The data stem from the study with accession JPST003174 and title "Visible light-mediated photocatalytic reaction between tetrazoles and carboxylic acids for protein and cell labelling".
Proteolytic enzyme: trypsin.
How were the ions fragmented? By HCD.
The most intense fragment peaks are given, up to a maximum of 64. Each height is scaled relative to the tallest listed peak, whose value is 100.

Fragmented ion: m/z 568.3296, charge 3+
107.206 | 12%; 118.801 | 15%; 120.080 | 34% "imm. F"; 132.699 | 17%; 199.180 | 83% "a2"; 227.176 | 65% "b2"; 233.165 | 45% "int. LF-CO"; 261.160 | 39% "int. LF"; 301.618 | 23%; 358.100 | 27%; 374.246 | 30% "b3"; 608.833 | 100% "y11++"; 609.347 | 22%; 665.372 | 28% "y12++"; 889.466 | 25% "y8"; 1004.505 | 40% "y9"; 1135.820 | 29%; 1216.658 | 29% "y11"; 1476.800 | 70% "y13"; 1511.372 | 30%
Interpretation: ILFILVDSGVKQNEK (90%)
PTMs: none
Theoretical neutral mass: 1701.9665 Da
Precursor mass error: +0.3 ppm
Matched intensity: 77%
Protein: Endoplasmic reticulum resident protein 27 (ERP27, Q32L47)
Location: 192-206
Neutral mass: 1701.967 Da